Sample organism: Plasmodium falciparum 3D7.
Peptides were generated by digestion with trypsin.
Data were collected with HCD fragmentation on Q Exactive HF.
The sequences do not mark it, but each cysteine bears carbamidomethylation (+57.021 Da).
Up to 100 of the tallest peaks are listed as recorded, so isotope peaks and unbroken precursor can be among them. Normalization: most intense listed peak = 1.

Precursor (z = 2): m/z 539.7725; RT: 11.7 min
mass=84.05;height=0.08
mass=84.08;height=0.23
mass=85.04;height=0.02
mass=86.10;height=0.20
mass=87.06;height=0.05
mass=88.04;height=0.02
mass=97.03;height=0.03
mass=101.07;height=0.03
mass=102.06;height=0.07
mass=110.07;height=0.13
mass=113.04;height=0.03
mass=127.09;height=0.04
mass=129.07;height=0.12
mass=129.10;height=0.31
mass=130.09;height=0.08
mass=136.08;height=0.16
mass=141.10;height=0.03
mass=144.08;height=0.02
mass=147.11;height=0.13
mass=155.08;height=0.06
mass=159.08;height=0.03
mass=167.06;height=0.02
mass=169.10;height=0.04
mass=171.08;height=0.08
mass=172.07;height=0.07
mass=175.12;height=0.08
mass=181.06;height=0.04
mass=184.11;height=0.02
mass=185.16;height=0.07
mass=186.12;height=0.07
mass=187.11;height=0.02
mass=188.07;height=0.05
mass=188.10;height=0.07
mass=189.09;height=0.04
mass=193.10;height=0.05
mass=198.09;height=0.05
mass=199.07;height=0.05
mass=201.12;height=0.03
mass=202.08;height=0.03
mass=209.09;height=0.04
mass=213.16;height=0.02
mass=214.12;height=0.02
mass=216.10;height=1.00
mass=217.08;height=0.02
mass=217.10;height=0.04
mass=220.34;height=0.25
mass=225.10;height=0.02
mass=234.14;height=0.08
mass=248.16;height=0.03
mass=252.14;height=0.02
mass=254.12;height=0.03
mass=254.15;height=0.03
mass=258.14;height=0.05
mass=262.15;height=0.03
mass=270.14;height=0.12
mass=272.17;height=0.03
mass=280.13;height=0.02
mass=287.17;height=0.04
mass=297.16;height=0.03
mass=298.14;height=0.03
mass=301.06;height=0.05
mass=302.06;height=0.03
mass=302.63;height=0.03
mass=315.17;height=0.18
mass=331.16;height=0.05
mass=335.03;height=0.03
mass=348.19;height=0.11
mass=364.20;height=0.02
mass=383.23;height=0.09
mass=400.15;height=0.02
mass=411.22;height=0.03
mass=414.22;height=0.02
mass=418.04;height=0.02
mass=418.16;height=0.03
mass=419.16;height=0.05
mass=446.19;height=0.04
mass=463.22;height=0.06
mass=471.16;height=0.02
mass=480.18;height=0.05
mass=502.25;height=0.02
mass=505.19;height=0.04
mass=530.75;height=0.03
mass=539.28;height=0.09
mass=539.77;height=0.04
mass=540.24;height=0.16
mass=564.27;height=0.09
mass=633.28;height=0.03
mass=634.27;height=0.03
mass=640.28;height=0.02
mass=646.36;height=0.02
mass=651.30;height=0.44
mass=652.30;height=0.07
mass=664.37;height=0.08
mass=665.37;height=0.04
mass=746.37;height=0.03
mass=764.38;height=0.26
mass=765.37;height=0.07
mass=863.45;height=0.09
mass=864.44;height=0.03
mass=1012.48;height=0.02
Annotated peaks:
ion	m/z
imm(K-NH3)	84.08
imm(L/I)	86.10
imm(N)	87.06
imm(D)	88.04
y1-H2O	129.10
y1-NH3	130.09
y1	147.11
int ST-H2O	171.08
int VI-CO	185.16
int NV-CO	186.12
a2	188.10
int ST	189.09
b2-H2O	198.09
b2-NH3	199.07
int IS	201.12
int NS	202.08
int VI	213.16
int NV	214.12
b2	216.10
int TD	217.08
b2 13C	217.10
y2	234.14
a3	287.17
b3-H2O	297.16
b3-NH3	298.14
b3	315.17
y3-NH3	331.16
y3	348.19
b4-NH3	411.22
int STDN	418.16
y4-NH3	446.19
y4	463.22
y5	564.27
y6-H2O	633.28
y6-NH3	634.27
y6	651.30
y6 13C	652.30
y7-H2O	746.37
y7	764.38
y8	863.45
Call: TNVISTDNSK (high, 99%)
Calculated mass: 1077.5302 Da
Backbone bonds with an ion: 8 of 9
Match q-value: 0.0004
Protein: Sporozoite threonine and asparagine-rich protein (PF3D7_0702300, Q8IC44)
Residues whose order the peaks leave open: T1-N2